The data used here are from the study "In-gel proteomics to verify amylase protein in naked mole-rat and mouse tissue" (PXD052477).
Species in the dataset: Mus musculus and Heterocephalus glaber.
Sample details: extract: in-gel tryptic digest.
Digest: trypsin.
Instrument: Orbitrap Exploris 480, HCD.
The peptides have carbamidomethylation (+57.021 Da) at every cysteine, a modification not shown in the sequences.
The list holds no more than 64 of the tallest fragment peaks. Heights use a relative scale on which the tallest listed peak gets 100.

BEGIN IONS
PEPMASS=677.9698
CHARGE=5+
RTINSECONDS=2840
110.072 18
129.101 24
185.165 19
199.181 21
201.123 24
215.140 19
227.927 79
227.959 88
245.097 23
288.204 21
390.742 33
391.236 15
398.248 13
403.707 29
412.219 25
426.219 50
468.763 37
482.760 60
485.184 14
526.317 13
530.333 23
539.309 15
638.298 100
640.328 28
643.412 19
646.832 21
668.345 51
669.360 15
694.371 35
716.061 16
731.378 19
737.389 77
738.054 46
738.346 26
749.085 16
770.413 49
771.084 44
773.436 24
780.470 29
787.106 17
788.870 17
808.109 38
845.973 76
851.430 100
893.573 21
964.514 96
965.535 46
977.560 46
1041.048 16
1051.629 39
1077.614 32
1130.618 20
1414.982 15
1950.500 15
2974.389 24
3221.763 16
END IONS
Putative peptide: KLHDEDLLLVEGM[+15.9949]SVPKDEAVSALHLIQAAK
ID confidence: 0.90
Error: +4.8 ppm; Share of listed intensity explained: 49%; Bond coverage: 12 of 30; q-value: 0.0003; Neutral mass: 3384.813 Da; Residues the ladder does not order: K1-D6, G12-V15, P16-V21, S22-A23, I27-K31
Labelled peaks: 110.072 imm(H), 129.101 y1-H2O, 201.123 y2-NH3, 390.742 y7++, 426.219 b7++, 482.760 b8++, 526.317 y10++, 530.333 y5, 539.309 b9++, 640.328 int PKDEAV, 643.412 y6, 694.371 y20+++, 737.389 y21+++, 738.346 b6, 770.413 y22+++, 780.470 y7, 808.109 y23+++, 845.973 y16++, 851.430 b7, 893.573 y8, 964.514 b8, 1041.048 y20++, 1051.629 y10, 1077.614 b9